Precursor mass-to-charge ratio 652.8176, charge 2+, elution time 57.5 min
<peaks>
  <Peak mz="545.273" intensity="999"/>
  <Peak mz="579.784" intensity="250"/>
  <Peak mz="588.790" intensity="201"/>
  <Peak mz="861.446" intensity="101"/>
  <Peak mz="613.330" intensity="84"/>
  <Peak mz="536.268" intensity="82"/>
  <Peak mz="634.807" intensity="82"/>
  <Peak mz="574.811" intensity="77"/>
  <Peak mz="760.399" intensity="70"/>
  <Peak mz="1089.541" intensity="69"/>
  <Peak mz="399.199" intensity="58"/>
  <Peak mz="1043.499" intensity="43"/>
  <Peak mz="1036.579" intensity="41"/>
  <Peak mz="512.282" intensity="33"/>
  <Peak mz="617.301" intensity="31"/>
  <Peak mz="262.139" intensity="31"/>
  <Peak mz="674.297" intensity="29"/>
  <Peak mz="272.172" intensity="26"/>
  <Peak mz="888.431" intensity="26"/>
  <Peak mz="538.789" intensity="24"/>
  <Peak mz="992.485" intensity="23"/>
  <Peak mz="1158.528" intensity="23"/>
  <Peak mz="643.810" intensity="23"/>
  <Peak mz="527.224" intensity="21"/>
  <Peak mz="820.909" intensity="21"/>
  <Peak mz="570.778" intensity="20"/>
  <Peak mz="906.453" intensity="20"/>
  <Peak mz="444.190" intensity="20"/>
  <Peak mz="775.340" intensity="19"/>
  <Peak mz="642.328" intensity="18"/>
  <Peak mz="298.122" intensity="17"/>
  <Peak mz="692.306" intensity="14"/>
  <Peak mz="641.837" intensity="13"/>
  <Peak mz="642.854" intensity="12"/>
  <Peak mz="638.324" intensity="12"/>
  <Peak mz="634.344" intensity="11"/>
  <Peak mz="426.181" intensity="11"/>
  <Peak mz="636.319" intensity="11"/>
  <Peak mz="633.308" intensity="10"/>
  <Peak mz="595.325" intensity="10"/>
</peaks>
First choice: AGSPMTFTLHDK [near certain]
Modifications: none | Chemical formula: C57H89N15O18S | Theoretical neutral mass: 1303.6231 Da | Precursor error: -1.9 ppm | Explained intensity: 85% | Bonds covered: 11 of 11 | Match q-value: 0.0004
Fragment annotation:
545.273	y9 2+
579.784	y10-H2O 2+
588.790	y10 2+
861.446	y7
613.330	y5
536.268	y9-H2O 2+
760.399	y6
1089.541	y9
399.199	y3
1043.499	b10
512.282	y4
617.301	y11 2+
262.139	y2
674.297	b7-H2O
888.431	b9-H2O
992.485	y8
1158.528	b11
643.810	precursor-H2O 2+
527.224	b6-H2O
444.190	b5
775.340	b8-H2O
692.306	b7
426.181	b5-H2O
595.325	y5-H2O

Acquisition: Sample conditions: organism: acid mine drainage microbial community; material: biofilm; time: time point 0; setting: laboratory bioreactor, 40 °C, aerobic. The digest was prepared with trypsin. Precursors were fragmented using CID; instrument: LTQ Orbitrap Velos.